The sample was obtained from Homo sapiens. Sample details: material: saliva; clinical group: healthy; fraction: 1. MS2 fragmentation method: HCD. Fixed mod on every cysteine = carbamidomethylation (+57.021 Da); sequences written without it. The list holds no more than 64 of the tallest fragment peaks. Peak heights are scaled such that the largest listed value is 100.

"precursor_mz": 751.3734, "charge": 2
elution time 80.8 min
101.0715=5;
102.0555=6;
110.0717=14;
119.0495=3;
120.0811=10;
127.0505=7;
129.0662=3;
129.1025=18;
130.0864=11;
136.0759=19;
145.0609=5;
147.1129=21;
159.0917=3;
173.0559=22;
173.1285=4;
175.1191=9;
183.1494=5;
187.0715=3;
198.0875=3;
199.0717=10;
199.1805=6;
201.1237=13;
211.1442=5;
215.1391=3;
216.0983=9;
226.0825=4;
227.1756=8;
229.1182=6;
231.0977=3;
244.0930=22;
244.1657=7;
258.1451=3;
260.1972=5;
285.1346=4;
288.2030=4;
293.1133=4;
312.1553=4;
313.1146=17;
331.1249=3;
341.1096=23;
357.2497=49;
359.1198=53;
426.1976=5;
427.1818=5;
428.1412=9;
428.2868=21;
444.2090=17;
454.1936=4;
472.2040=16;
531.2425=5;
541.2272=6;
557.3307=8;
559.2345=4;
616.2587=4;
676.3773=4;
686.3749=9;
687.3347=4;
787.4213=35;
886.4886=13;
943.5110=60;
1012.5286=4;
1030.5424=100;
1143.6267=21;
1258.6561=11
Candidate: N[+0.9840]GADLSGVTEEAPLK
How sure: very high, 99%
Mods: deamidation on N1 | Monoisotopic mass: 1500.7308 Da | Explained intensity: 80% | Bond coverage: 13 of 14 | Organism: Homo sapiens | Neutral mass: 1500.732 Da | Order not fixed by the main ion series: N1-G2
Peak labels: 101.0715 = int GA-CO, 102.0555 = imm. E, 129.0662 = int GA, 129.1025 = y(1)-H2O, 130.0864 = y(1)-NH3, 145.0609 = a(2), 147.1129 = y(1), 173.0559 = b(2), 173.1285 = int LS-CO, 183.1494 = int PL-CO, 187.0715 = int AD, 201.1237 = int LS, 211.1442 = int PL, 216.0983 = a(3), 226.0825 = b(3)-H2O, 229.1182 = int DL, 231.0977 = int TE, 244.0930 = b(3), 258.1451 = int LSG, 260.1972 = y(2), 331.1249 = a(4), 341.1096 = b(4)-H2O, 357.2497 = y(3), 359.1198 = b(4), 427.1818 = int EEAP, 428.2868 = y(4), 444.2090 = a(5), 454.1936 = b(5)-H2O, 472.2040 = b(5), 531.2425 = a(6), 541.2272 = b(6)-H2O, 557.3307 = y(5), 559.2345 = b(6), 616.2587 = b(7), 686.3749 = y(6), 787.4213 = y(7), 886.4886 = y(8), 943.5110 = y(9), 1012.5286 = y(10)-H2O, 1030.5424 = y(10), 1143.6267 = y(11), 1258.6561 = y(12)